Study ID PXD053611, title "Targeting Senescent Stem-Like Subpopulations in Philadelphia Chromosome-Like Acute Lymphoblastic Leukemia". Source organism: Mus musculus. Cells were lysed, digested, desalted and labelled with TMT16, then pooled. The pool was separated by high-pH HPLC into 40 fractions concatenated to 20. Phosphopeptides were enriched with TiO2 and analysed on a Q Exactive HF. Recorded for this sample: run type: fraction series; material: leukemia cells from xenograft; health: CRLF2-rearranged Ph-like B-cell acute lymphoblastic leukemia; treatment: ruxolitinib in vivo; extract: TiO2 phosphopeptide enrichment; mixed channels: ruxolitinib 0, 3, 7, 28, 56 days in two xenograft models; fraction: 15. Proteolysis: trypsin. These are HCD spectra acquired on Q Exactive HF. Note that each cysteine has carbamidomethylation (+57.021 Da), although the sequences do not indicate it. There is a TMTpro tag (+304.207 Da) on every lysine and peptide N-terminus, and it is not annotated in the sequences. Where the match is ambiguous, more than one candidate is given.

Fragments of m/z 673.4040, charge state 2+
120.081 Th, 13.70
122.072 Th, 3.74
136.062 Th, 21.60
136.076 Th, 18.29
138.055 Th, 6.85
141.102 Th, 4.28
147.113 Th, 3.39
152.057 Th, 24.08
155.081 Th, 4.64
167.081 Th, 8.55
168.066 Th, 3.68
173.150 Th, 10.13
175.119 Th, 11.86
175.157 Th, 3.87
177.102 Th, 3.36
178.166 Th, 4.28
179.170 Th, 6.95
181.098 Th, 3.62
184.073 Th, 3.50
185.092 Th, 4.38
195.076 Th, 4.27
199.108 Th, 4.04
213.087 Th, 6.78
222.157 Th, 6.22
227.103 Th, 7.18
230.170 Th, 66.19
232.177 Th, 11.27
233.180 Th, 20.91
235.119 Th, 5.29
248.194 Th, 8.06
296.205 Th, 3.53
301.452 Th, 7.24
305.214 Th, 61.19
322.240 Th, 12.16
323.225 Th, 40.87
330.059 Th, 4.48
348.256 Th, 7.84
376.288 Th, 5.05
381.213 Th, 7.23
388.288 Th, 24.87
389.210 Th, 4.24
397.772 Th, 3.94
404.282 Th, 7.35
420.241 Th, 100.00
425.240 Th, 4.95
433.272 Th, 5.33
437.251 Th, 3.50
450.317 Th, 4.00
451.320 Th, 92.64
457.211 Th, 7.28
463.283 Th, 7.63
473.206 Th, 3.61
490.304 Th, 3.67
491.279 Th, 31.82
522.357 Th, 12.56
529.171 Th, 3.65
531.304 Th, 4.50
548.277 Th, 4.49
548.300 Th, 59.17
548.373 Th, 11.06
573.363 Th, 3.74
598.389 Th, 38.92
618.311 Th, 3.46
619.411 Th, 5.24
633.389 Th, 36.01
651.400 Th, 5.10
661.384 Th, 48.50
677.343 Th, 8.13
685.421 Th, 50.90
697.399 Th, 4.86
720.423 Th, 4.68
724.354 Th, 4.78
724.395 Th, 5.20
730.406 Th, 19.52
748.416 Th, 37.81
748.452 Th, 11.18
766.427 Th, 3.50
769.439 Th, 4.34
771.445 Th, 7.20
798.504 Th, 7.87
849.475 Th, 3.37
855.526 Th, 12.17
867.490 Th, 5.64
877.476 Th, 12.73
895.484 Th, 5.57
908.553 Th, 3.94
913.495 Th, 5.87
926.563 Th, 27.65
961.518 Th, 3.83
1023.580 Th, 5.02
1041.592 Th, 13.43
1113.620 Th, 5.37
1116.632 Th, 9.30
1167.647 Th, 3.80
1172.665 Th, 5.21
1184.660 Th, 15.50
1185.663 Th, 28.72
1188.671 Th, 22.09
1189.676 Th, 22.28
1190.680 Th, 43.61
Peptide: DAGLSFK
Estimated confidence: firm, 99%
Modified residues: only the fixed ones
Formula: C49[13C]14H102N10[15N]4O17
Monoisotopic mass: 1344.7898 Da
Error: +2.7 ppm
Cleavages seen: 6 of 6
Protein match: Pre-mRNA-splicing factor RBM22 (Rbm22, Q8BHS3)
Position in protein: 98-104
Protein's organism: Mus musculus
Observed mass: 1344.793 Da
Order not shown by the fragments: none
What each peak is:
- 451.320: y1
- 598.389: y2
- 685.421: y3
- 798.504: y4
- 855.526: y5
- 926.563: y6
- 420.241: b1
- 491.279: b2
- 548.300: b3
- 661.384: b4
- 748.416: b5
- 895.484: b6
- 908.553: y6-H2O
- 730.406: b5-H2O
- 877.476: b6-H2O
- 463.283: a2
- 633.389: a4
- 720.423: a5
- 867.490: a6
- 120.081: immonium F
- 305.214: tag ion